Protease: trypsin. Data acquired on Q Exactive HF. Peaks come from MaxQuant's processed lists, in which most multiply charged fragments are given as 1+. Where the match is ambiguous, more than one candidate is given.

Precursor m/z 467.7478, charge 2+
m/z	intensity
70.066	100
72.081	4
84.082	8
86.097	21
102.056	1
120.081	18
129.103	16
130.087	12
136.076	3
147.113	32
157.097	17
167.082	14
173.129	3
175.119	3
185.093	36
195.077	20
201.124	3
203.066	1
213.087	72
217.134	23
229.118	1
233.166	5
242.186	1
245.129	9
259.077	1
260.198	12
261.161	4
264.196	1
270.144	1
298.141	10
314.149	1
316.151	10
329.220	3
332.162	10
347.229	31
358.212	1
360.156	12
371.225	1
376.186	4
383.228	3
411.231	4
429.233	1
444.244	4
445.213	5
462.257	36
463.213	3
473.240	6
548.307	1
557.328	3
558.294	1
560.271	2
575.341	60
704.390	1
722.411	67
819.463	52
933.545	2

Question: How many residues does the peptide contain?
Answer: Residues: 8.

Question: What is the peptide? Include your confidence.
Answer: [Formyl]-SPFLDSLK - strong, 85%; else S[Formyl]PFLDSLK - very weak, 5%
The doubt is over which residue is modified.

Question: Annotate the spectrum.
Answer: 147.113 is y1; 260.198 is y2; 347.229 is y3; 462.257 is y4; 575.341 is y5; 722.411 is y6; 819.463 is y7; 213.087 is b2; 360.156 is b3; 473.240 is b4; 129.103 is y1-H2O; 130.087 is y1-NH3; 242.186 is y2-H2O; 329.220 is y3-H2O; 444.244 is y4-H2O; 557.328 is y5-H2O; 195.077 is b2-H2O; 185.093 is a2; 332.162 is a3; 173.129 is internal SL-CO; 201.124 is internal SL; 203.066 is internal DS; 217.134 is internal PF-CO; 229.118 is internal LD; 233.166 is internal FL-CO; 245.129 is internal PF; 261.161 is internal FL; 298.141 is internal LDS-H2O; 316.151 is internal LDS; 358.212 is internal PFL; 376.186 is internal FLD; 429.233 is internal LDSL; 560.271 is internal PFLDS; 70.066 is Imm-P; 84.082 is Imm-K-NH3; 86.097 is Imm-L/I; 120.081 is Imm-F

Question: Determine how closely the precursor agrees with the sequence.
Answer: Error in ppm: +0.3 (calculated m/z 467.7477).

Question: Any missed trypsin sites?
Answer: No missed cleavages.

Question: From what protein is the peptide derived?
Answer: Histidine kinase/HSP90-like ATPase domain-containing protein (SMACR_04445, A0A8S8ZWW4), residues 484 to 491.